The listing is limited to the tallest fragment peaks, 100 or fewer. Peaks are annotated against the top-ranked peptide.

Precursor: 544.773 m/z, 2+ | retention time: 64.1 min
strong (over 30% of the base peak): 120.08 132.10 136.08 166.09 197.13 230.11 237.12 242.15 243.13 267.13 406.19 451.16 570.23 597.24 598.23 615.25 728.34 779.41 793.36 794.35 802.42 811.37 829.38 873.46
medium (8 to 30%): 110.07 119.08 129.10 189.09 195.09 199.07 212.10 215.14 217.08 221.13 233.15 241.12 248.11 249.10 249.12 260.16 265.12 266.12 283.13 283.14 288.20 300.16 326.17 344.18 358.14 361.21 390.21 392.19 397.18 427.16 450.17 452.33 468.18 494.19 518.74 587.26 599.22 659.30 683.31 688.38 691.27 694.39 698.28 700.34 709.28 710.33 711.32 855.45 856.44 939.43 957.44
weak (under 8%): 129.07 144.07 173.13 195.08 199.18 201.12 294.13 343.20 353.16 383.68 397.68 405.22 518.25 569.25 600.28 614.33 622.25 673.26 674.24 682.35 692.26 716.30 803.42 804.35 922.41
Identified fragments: 132.10 is y1 +I | 260.16 is y2 +Q | 361.21 is y3 +T | 266.12 is b2 +QH | 353.16 is b3 +S | 468.18 is b4 +D | 615.25 is b5 +F | 728.34 is b6 +L | 829.38 is b7 +T | 957.44 is b8 +Q | 242.15 is y2-H2O | 243.13 is y2-NH3 | 343.20 is y3-H2O | 344.18 is y3-NH3 | 248.11 is b2-H2O | 249.10 is b2-NH3 | 450.17 is b4-H2O | 451.16 is b4-NH3 | 597.24 is b5-H2O | 598.23 is b5-NH3 | 710.33 is b6-H2O | 811.37 is b7-H2O | 406.19 is b7-H2O^2 | 939.43 is b8-H2O | 587.26 is a5 | 700.34 is a6 | 110.07 is H immonium | 120.08 is F immonium
Top hit: QHSDFLTQI 0.99
PTMs: none
Theoretical neutral mass: 1087.5298 Da
Matched intensity: 43%
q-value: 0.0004
Protein match: Integrin alpha-D (ITGAD, Q13349)
Species: Homo sapiens
Observed mass: 1087.531 Da

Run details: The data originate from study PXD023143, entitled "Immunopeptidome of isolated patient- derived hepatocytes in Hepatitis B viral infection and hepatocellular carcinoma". Sample organism: Homo sapiens. Experimental condition: extract: HLA-I bound peptides (immunoprecipitation). Protease treatment was omitted before the peptides were measured. The mass spectrometer used was Orbitrap Fusion Lumos, with HCD as the fragmentation method.